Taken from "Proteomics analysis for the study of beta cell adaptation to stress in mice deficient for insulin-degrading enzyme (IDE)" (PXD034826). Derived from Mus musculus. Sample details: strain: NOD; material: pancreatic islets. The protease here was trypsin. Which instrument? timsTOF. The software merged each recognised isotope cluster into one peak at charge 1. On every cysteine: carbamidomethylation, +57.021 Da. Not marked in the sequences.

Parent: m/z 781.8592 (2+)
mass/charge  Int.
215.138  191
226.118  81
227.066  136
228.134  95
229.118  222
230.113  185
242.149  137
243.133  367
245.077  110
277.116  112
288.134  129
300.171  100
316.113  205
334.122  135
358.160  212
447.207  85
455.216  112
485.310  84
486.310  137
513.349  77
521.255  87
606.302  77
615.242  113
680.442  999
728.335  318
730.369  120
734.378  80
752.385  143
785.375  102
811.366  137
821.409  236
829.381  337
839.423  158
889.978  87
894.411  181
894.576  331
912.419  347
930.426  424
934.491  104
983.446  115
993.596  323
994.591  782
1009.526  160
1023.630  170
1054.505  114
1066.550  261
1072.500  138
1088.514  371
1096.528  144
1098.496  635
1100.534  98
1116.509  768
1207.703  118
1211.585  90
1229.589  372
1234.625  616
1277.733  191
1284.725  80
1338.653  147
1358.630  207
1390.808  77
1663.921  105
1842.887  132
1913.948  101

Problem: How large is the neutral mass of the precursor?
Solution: Using (m/z − 1.00728) × 2, the mass is 1561.704 Da.

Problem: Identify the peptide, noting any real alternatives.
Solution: DTFNHLTTWLEDA
Conf.: very strong, 99%

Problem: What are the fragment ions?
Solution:
mz,ion
316.113,y3-H2O
334.122,y3
358.160,LED internal
447.207,y4
615.242,b5
728.335,b6
811.366,b7-H2O
829.381,b7
912.419,b8-H2O
930.426,b8
1088.514,a9
1098.496,b9-H2O
1116.509,b9
1211.585,b10-H2O
1229.589,b10
1358.630,b11

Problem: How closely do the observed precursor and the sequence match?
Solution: m/z (calc) = 781.8597; error = -0.7 ppm.